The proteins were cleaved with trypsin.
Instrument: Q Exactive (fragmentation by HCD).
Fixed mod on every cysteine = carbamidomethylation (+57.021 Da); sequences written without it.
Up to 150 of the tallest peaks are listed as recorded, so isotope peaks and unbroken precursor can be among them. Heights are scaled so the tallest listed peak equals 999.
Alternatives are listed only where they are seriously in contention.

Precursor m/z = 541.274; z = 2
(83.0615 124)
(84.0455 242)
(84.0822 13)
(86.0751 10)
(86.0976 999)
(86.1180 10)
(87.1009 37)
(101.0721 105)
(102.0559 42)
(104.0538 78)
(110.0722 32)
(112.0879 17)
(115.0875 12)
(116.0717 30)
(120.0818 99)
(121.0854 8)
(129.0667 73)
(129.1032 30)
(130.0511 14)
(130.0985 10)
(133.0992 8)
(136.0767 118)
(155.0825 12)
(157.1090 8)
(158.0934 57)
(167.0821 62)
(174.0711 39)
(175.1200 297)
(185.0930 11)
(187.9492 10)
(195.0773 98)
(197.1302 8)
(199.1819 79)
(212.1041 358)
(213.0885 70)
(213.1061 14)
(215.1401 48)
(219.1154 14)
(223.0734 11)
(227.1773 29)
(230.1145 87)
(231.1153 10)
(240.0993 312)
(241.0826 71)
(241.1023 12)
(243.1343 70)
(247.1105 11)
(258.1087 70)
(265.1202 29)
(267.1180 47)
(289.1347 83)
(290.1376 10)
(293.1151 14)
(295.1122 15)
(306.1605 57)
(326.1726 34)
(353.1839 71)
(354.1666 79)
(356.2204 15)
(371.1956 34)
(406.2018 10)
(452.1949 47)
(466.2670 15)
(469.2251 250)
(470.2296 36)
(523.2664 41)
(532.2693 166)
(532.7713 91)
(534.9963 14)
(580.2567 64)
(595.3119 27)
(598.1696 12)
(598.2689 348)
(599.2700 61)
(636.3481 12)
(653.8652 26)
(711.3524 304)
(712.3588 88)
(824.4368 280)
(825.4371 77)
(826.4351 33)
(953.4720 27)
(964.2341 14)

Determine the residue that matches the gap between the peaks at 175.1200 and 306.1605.
The residue mass of methionine (M) is 131.0405, which matches the gap of 131.0405.

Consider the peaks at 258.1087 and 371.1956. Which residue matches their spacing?
The separation is 113.0869, consistent with leucine or isoleucine (L/I) at residue mass 113.0841.

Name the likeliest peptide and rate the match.
QELLEYMR, almost certain, 99%

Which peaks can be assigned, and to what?
imm. E-H2O at 84.0455; imm. L/I at 86.0976; imm. L/I iso1 at 87.1009; a1 at 101.0721; imm. E at 102.0559; imm. M at 104.0538; imm. R-NH3 at 112.0879; imm. Y at 136.0767; y1-H2O at 157.1090; y1-NH3 at 158.0934; y1 at 175.1200; int(LL-CO) at 199.1819; int(EL-CO) at 215.1401; int(LL) at 227.1773; a2 at 230.1145; a2 iso1 at 231.1153; b2-H2O at 240.0993; b2-NH3 at 241.0826; b2-H2O iso1 at 241.1023; int(EL) at 243.1343; b2 at 258.1087; int(EY-CO) at 265.1202; int(YM-CO) at 267.1180; y2-NH3 at 289.1347; y2-NH3 iso1 at 290.1376; int(EY) at 293.1151; int(YM) at 295.1122; y2 at 306.1605; b3-H2O at 353.1839; b3-NH3 at 354.1666; int(ELL) at 356.2204; b3 at 371.1956; int(LEY) at 406.2018; y3-NH3 at 452.1949; b4-H2O at 466.2670; y3 at 469.2251; y3 iso1 at 470.2296; p-H2O++ at 532.2693; p-H2O++ iso1 at 532.7713; y4-H2O at 580.2567; b5-H2O at 595.3119; y4 at 598.2689; y4 iso1 at 599.2700; y5 at 711.3524; y5 iso1 at 712.3588; y6 at 824.4368; y6 iso1 at 825.4371; y6 iso2 at 826.4351; y7 at 953.4720

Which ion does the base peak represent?
Identity of m/z 86.0976: imm. L/I - the immonium ion of leucine or isoleucine.